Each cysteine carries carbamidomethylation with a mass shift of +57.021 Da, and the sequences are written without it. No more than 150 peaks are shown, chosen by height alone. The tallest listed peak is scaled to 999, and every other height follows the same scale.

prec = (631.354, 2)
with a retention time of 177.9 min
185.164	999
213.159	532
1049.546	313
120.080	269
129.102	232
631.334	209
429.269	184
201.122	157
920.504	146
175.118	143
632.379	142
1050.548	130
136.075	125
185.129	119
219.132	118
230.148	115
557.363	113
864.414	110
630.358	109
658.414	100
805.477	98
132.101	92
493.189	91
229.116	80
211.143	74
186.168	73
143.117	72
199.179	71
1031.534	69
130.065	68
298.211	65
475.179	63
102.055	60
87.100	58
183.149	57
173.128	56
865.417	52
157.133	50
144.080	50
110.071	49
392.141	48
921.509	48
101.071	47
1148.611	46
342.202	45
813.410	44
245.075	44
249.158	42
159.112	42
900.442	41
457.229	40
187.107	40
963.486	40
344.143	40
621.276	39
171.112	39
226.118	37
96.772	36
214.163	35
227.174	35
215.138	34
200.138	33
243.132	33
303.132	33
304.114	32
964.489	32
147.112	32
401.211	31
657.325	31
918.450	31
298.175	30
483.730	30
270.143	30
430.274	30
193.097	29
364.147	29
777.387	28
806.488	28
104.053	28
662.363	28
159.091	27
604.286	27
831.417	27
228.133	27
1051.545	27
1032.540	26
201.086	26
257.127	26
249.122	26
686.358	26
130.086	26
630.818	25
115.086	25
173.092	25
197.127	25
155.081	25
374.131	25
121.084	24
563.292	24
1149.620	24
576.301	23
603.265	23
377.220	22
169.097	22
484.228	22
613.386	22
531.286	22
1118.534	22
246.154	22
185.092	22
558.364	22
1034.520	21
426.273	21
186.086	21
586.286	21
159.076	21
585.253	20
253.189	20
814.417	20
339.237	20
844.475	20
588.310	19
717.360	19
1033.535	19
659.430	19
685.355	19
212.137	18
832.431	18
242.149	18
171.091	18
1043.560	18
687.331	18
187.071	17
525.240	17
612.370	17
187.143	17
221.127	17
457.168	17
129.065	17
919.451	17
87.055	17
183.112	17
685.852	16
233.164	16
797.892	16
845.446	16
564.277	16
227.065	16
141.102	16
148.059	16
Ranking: {"IVEDFTKPLSL": 0.99}
Mods: none
Formula: C59H96N12O18
Theoretical neutral mass: 1260.6966 Da
Cleavages seen: 9 of 10
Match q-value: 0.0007
Precursor neutral mass: 1260.693 Da
Specificity: one end was not made by the enzyme
Ion assignments: immonium E = 102.06, immonium F = 120.08, immonium F iso1 = 121.08, y1 = 132.10, internal-PL-CO = 183.15, a2 = 185.16, a2 iso1 = 186.17, y2-H2O = 201.12, internal-PL = 211.14, internal-TK-H2O = 212.14, b2 = 213.16, b2 iso1 = 214.16, y2 = 219.13, internal-FT-CO = 221.13, internal-ED-H2O = 227.07, internal-VE = 229.12, internal-TK = 230.15, internal-ED = 245.08, internal-FT = 249.12, internal-PLS = 298.18, internal-KPL = 339.24, b3 = 342.20, internal-VED = 344.14, internal-DFT = 364.15, internal-EDF-H2O = 374.13, internal-EDF = 392.14, y4 = 429.27, y4 iso1 = 430.27, b4 = 457.23, internal-EDFT = 493.19, y5 = 557.36, y5 iso1 = 558.36, b5-H2O = 586.29, y6 = 658.41, b6-H2O = 687.33, y7 = 805.48, y7 iso1 = 806.49, y8 = 920.50, y8 iso1 = 921.51, y9-H2O = 1031.53, y9-H2O iso1 = 1032.54, y9-H2O iso2 = 1033.54, y9 = 1049.55, y9 iso1 = 1050.55, y9 iso2 = 1051.55, y10 = 1148.61, y10 iso1 = 1149.62

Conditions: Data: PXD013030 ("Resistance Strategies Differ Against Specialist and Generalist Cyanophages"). Sample conditions: organism: Synechococcus; treatment: cyanophage infection. The protease here was trypsin. Fragmentation by HCD; spectra measured on Q Exactive.